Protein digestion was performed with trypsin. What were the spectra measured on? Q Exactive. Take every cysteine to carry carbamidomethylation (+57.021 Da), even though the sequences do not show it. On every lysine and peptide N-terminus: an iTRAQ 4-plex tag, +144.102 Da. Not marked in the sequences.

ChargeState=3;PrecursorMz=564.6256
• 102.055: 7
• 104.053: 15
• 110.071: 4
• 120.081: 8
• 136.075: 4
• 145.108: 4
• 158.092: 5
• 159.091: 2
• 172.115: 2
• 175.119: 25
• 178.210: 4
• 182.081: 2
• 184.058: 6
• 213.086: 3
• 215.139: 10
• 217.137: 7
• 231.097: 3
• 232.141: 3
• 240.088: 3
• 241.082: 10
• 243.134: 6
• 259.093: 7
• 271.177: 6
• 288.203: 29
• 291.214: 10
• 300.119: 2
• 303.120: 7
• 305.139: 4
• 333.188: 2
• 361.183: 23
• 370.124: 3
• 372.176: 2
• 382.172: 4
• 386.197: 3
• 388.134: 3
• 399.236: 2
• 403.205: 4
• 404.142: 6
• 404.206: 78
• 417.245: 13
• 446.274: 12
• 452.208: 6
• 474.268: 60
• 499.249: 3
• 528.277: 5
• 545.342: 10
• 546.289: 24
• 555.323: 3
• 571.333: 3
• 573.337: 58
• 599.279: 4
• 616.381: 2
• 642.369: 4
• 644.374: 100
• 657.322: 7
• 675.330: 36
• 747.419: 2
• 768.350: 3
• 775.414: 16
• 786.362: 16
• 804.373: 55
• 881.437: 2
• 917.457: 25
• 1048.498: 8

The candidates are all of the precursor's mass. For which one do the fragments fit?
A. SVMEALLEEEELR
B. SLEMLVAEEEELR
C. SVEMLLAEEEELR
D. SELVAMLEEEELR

Final answer: D, SELVAMLEEEELR.

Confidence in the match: confident, 99%
Marked peaks: immonium E at 102.055, immonium M at 104.053, intact tag at 145.108, y1-NH3 at 158.092, y1 at 175.119, int. EL-CO at 215.139, int. EE-CO at 231.097, b1 at 232.141, int. EE-H2O at 241.082, int. EL at 243.134, int. EE at 259.093, y2-NH3 at 271.177, y2 at 288.203, a2 at 333.188, b2 at 361.183, int. EEE-H2O at 370.124, int. LEE at 372.176, int. EEE at 388.134, y3-H2O at 399.236, y3 at 417.245, a3 at 446.274, b3 at 474.268, y4-H2O at 528.277, a4 at 545.342, y4 at 546.289, b4-H2O at 555.323, b4 at 573.337, a5 at 616.381, b5 at 644.374, y5-H2O at 657.322, y5 at 675.330, a6 at 747.419, b6 at 775.414, y6-H2O at 786.362, y6 at 804.373, y7 at 917.457, y8 at 1048.498